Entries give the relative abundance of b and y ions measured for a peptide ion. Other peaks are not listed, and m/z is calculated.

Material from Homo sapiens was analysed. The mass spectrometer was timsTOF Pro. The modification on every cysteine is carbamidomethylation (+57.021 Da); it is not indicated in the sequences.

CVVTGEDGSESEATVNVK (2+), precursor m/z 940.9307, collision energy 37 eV
peak(246.181, 1.00) <y2>
peak(260.106, 0.42) <b2>
peak(359.175, 0.08) <b3>
peak(459.293, 0.21) <y4>
peak(560.340, 0.54) <y5>
peak(631.377, 0.72) <y6>
peak(646.286, 0.39) <b6>
peak(761.313, 0.41) <b7>
peak(818.335, 0.36) <b8>
peak(847.452, 0.69) <y8>
peak(905.367, 0.48) <b9>
peak(976.495, 0.54) <y9>
peak(1034.410, 0.31) <b10>
peak(1063.527, 0.36) <y10>
peak(1120.548, 0.49) <y11>

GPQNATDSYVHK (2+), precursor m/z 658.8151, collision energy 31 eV
peak(283.140, 0.99) <b3>
peak(284.172, 0.83) <y2>
peak(397.183, 1.00) <b4>
peak(468.220, 0.46) <b5>
peak(546.303, 0.39) <y4>
peak(633.336, 0.23) <y5>
peak(684.295, 0.40) <b7>
peak(748.362, 0.24) <y6>
peak(849.410, 0.45) <y7>
peak(920.447, 0.49) <y8>
peak(934.390, 0.91) <b9>
peak(1033.458, 0.33) <b10>
peak(1034.490, 0.38) <y9>
peak(1162.549, 0.44) <y10>
peak(1170.517, 0.26) <b11>

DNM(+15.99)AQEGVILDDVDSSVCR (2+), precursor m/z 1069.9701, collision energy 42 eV
peak(335.150, 0.47) <y2>
peak(377.113, 1.00) <b3>
peak(434.218, 0.53) <y3>
peak(448.150, 0.91) <b4>
peak(521.250, 0.44) <y4>
peak(576.208, 0.45) <b5>
peak(608.282, 0.51) <y5>
peak(705.251, 0.73) <b6>
peak(723.309, 0.95) <y6>
peak(762.272, 0.21) <b7>
peak(822.377, 0.37) <y7>
peak(861.341, 0.22) <b8>
peak(937.404, 0.37) <y8>
peak(974.425, 0.26) <b9>
peak(1052.431, 0.29) <y9>
peak(1087.509, 0.38) <b10>
peak(1165.515, 0.05) <y10>
peak(1278.599, 0.37) <y11>
peak(1317.563, 0.18) <b12>
peak(1377.668, 0.47) <y12>

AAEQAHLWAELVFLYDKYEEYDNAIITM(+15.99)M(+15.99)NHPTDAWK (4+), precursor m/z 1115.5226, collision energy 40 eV
peak(400.183, 0.48) <b4>
peak(404.229, 0.30) <y3>
peak(608.279, 0.32) <b6>
peak(660.341, 0.10) <b12++>
peak(682.292, 0.60) <y11++>
peak(717.357, 0.28) <y6>
peak(721.363, 0.20) <b7>
peak(790.417, 0.38) <b14++>
peak(978.479, 0.13) <b9>
peak(1026.961, 0.29) <y17++>
peak(1107.522, 0.39) <b10>
peak(1115.494, 1.00) <y9>
peak(1466.743, 0.31) <b13>

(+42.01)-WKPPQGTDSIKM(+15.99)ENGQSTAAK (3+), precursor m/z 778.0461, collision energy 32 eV
peak(640.835, 0.87) <b11++>
peak(690.843, 0.63) <y13++>
peak(736.378, 0.78) <b6>
peak(748.357, 0.74) <y14++>
peak(928.436, 0.32) <b16++>
peak(952.452, 0.65) <b8>
peak(1052.468, 1.00) <y10>

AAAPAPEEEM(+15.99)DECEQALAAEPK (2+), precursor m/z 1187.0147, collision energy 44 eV
peak(515.282, 0.54) <y5>
peak(628.366, 1.00) <y6>
peak(699.404, 0.23) <y7>
peak(737.346, 0.45) <b8>
peak(866.389, 0.30) <b9>
peak(956.505, 0.59) <y9>
peak(1128.451, 0.50) <b11>
peak(1257.494, 0.32) <b12>

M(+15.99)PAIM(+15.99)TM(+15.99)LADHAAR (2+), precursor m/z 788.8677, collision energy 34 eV
peak(246.156, 0.72) <y2>
peak(316.133, 1.00) <b3>
peak(569.279, 0.98) <y5>
peak(640.316, 0.51) <y6>
peak(1123.483, 0.81) <b10>
peak(1148.519, 0.73) <y10>